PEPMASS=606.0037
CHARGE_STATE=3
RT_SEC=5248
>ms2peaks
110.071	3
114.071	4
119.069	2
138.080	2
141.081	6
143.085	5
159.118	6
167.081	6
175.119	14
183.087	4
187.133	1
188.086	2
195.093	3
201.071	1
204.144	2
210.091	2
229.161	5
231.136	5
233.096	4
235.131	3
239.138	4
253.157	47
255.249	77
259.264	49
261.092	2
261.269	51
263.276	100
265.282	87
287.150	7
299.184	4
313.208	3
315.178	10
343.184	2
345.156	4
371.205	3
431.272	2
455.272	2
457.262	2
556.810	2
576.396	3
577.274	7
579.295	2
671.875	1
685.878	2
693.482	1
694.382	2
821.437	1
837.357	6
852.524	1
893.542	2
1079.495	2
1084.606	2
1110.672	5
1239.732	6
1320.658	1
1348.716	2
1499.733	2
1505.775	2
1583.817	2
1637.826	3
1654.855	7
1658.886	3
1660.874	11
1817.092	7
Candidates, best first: {"(+304.21)-K(+304.21)LEMEMEAAR": "medium, 70%"}
Neutral mass: 1814.989 Da
Explained peaks: {"y1": 175.119, "y3-18": 299.184, "y6-17^2": 345.156, "y5": 577.274, "b6^2": 685.878, "b9^2": 821.437, "y7": 837.357, "y9": 1079.495, "b4": 1110.672, "b5": 1239.732}

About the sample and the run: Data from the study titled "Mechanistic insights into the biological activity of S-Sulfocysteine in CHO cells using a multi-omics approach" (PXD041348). The sample is from Cricetulus griseus. Recorded for this sample: run type: fraction series; strain: CHO-K1 GS; material: cells; extract: tryptic peptides, high pH reversed-phase fraction; fraction: fraction 3. The protease here was trypsin. The mass spectrometer was timsTOF Pro.